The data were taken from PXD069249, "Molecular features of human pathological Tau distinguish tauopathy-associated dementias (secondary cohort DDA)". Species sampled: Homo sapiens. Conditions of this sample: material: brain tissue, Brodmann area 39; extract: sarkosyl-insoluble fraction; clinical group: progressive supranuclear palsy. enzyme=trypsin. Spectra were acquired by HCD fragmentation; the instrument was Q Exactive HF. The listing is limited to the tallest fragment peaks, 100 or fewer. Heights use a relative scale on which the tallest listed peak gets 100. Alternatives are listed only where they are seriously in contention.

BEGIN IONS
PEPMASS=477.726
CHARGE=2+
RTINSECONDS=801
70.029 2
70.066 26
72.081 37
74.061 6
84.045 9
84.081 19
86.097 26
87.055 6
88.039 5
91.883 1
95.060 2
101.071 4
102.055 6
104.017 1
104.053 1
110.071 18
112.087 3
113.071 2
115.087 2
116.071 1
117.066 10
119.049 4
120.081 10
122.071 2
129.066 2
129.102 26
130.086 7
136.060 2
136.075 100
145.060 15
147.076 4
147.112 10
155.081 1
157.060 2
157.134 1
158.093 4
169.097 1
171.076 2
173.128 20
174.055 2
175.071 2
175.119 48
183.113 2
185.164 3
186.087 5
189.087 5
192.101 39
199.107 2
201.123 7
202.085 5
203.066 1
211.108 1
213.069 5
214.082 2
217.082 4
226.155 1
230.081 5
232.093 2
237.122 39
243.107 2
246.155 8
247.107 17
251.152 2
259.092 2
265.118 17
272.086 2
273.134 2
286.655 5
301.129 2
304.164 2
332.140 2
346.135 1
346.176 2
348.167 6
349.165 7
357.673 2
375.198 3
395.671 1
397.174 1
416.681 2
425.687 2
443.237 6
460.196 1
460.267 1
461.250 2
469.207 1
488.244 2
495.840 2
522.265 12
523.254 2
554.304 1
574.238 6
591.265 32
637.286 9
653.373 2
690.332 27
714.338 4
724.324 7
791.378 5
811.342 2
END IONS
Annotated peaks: {"immonium Y": 136.075, "y(1)": 175.119, "a(2)": 237.122, "immonium V": 72.081, "y(4)": 591.265, "y(5)": 690.332, "internal-TV-CO": 173.128, "b(2)-H2O": 247.107, "b(2)": 265.118, "immonium Q-NH3": 84.045, "internal-TV": 201.123, "y(2)": 349.165, "immonium N": 87.055, "immonium T": 74.061, "y(4)-NH3": 574.238, "y(6)": 791.378, "y(1)-NH3": 158.093, "immonium Q": 101.071, "immonium R-NH3": 112.087, "internal-NQ": 243.107, "b(3)-H2O": 346.176, "internal-TV-H2O": 183.113, "y(2)-NH3": 332.140, "y(3)-NH3": 460.196, "p-NH3++": 469.207}
Candidate: YTVNQC(+71.04)R (prob. 75%)
Measured neutral mass: 953.437 Da